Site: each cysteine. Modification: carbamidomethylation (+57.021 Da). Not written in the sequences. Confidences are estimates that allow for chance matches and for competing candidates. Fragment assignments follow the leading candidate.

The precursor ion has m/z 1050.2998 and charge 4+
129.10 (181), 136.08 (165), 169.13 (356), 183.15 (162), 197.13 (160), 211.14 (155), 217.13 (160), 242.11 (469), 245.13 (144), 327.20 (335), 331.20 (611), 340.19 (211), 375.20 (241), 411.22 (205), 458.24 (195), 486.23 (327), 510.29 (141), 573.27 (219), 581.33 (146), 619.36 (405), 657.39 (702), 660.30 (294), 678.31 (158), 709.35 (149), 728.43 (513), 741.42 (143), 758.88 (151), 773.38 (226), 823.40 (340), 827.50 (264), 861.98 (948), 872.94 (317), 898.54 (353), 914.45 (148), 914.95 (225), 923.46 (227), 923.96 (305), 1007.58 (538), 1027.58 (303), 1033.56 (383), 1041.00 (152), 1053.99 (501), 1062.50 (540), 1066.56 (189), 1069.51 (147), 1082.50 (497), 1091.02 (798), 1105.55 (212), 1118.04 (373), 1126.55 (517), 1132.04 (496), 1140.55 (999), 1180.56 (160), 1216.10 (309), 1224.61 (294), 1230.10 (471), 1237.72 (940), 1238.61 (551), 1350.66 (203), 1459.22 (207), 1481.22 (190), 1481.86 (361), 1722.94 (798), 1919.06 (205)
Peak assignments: 331.20 -> y3 +PSK; 657.39 -> y6 +PTK; 728.43 -> y7 +A; 827.50 -> y8 +V; 898.54 -> y9 +A; 1027.58 -> y10 +E; 1237.72 -> y12 +PL; 619.36 -> y12 2+; 741.42 -> y14 2+ +PF; 1722.94 -> y17 +PGS; 861.98 -> y17 2+; 1919.06 -> y19 +PV; 709.35 -> b11 2+; 758.88 -> b12 2+ +V; 823.40 -> b13 2+ +E; 872.94 -> b14 2+ +V; 923.46 -> b15 2+ +T; 1062.50 -> b17 2+ +YD; 1091.02 -> b18 2+ +G; 1140.55 -> b19 2+ +V; 1238.61 -> b21 2+ +PV; 1481.22 -> b26 2+; 129.10 -> y1-H2O; 914.45 -> b15-H2O 2+; 914.95 -> b15-NH3 2+; 1053.99 -> b17-NH3 2+; 1082.50 -> b18-NH3 2+; 1132.04 -> b19-NH3 2+; 1180.56 -> b20-NH3 2+; 1230.10 -> b21-NH3 2+; 1350.66 -> b24-NH3 2+; 169.13 -> int. VP-CO; 183.15 -> int. LP-CO; 197.13 -> int. VP; 211.14 -> int. LP; 217.13 -> int. PF-CO; 242.11 -> int. PGS; 245.13 -> int. PF; 327.20 -> int. PTK; 340.19 -> int. PLE; 411.22 -> int. PLEA; 486.23 -> int. PGSPF; 510.29 -> int. PLEAV; 581.33 -> int. PLEAVA; 136.08 -> immonium Y; 923.96 -> b15 2+ iso1
Possible sequences:
* [Carbamyl]-RFLPREEGPYEVEVTYDGVPVPGSPFPLEAVAPTKPSK, probability 90%
PTMs: carbamylation on the N-terminus; Theoretical neutral mass: 4197.1423 Da; Error: +6.6 ppm; Bond coverage: 17 of 37; Organism: Homo sapiens; Measured neutral mass: 4197.170 Da

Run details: The sample derives from Homo sapiens. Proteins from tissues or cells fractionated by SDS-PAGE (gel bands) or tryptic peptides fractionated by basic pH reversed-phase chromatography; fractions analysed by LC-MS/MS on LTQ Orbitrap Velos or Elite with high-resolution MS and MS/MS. Recorded for this sample: clinical group: histologically normal; time: adult; material: natural killer cells; extract: basic reversed-phase peptide fractionation; method: basic reversed-phase fractionation, LTQ Orbitrap Elite; fraction: 17. Fragmentation = HCD.